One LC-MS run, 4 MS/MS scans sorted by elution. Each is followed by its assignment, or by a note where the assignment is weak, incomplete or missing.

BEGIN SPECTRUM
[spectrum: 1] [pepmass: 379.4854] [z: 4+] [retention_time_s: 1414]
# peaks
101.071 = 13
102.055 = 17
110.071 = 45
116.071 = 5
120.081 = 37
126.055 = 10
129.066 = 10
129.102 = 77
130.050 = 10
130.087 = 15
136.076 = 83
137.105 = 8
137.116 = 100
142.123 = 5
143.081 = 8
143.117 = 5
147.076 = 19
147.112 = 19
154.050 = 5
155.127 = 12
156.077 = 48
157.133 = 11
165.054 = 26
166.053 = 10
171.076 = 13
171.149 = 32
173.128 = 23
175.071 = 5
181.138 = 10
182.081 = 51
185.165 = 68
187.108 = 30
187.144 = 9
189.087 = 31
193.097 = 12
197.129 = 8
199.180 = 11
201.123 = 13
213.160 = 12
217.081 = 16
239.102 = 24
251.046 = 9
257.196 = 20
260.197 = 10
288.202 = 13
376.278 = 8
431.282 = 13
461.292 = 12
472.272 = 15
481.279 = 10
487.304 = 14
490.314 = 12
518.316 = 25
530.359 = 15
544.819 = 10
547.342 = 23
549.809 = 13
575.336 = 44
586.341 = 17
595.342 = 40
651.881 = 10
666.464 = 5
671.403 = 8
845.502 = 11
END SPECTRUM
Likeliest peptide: LVITDKEKAEKLK (confidence 99%)
Source protein: Large ribosomal subunit protein eL38 (RPL38, P63173)
Protein positions: 45-57
Peaks accounted for:
102.06	imm(E)
129.10	y1-H2O
130.09	y1-NH3
147.11	y1
185.17	a2
213.16	b2
260.20	y2
487.30	y8^2+
544.82	y9^2+
586.34	y10-H2O^2+
595.34	y10^2+
651.88	y11^2+
845.50	y7

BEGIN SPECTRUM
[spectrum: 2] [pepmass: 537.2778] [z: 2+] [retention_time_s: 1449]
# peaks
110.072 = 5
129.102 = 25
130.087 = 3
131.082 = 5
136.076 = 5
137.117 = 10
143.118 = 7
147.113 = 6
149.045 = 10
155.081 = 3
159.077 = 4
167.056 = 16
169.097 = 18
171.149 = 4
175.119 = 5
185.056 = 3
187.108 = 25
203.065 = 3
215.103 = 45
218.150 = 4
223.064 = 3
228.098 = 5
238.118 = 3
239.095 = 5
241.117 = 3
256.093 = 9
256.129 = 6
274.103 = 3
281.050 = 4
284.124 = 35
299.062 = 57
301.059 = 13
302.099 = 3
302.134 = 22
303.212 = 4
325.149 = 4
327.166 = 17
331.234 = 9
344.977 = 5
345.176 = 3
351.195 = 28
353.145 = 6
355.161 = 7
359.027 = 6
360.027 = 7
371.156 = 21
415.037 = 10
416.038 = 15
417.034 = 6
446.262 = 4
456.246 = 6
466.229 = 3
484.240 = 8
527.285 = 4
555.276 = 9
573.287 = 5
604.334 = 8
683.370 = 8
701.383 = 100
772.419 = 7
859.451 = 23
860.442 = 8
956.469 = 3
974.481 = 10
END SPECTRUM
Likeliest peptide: VDSAPGTDLAK (confidence 99%)
Source protein: Keratin, type I cytoskeletal 19 (KRT19, P08727)
Protein positions: 237-247
Peaks accounted for:
129.10	y1-H2O
130.09	y1-NH3
131.08	internal SA-CO
147.11	y1
155.08	internal PG
159.08	internal SA
169.10	internal AP
185.06	internal DS-H2O
187.11	a2
203.07	internal DS
215.10	b2
218.15	y2
238.12	internal SAP-H2O
256.09	internal DSA-H2O
256.13	internal SAP
274.10	internal DSA
284.12	b3-H2O
302.13	b3
327.17	internal APGT
331.23	y3
351.20	y7^2+
355.16	b4-H2O
371.16	internal DSAP
446.26	y4
484.24	internal PGTDL
555.28	internal PGTDLA
604.33	y6
683.37	y7-H2O
701.38	y7
772.42	y8
859.45	y9
956.47	y10-H2O
974.48	y10

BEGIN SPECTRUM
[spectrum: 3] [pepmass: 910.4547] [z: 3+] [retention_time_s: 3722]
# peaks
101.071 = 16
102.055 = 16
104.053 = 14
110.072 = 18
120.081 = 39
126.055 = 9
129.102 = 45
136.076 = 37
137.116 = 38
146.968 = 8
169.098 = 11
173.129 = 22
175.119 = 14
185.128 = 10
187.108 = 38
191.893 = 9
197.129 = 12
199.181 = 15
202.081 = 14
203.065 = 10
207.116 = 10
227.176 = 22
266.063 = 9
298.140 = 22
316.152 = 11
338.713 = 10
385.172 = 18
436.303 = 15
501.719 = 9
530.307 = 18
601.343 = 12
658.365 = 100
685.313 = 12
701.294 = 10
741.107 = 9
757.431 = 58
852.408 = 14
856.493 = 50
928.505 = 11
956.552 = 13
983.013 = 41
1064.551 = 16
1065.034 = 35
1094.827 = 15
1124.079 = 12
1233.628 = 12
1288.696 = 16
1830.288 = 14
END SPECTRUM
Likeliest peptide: DSISAQYPVVDHEFDAVVVGAGGAGLR (confidence 90%)
Source protein: Succinate dehydrogenase [ubiquinone] flavoprotein subunit, mitochondrial (SDHA, P31040)
Protein positions: 49-75
Peaks accounted for:
101.07	imm(Q)
102.06	imm(E)
110.07	imm(H)
120.08	imm(F)
136.08	imm(Y)
175.12	y1
197.13	internal PV
203.07	b2
298.14	b3-H2O
316.15	b3
385.17	b4-H2O
530.31	y6
601.34	y7
658.37	y8
757.43	y9
856.49	y10
983.01	y20^2+
1064.55	y21^2+
1065.03	b20^2+
1288.70	y14

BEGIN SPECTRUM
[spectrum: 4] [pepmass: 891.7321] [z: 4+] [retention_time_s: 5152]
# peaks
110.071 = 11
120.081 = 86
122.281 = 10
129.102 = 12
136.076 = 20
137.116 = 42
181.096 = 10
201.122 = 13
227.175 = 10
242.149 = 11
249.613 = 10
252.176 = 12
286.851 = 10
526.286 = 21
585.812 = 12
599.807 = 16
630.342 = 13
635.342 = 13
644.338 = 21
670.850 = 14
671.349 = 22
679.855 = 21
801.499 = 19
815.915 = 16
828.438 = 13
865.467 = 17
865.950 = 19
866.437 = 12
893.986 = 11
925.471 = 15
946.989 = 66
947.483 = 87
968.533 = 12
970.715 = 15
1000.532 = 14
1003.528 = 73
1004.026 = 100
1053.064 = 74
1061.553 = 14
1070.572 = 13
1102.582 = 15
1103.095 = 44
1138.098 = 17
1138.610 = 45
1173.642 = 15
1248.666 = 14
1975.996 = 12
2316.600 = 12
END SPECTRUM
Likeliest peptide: [Acetyl]-C[Carbamidomethyl]LIYRNDQIAAVVIFWTNAVLLSAAINVIC[Carbamidomethyl]T (confidence 60%)
Peaks accounted for:
120.08	imm(F)
136.08	imm(Y)
1061.55	y10

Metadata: Sample: Homo sapiens. Conditions of this sample: strain: MCF-7; material: cell lysate; method: SILAC, Q Exactive; silac pair: MCF-7 vs MCF-7 control. Fragmentation method: HCD.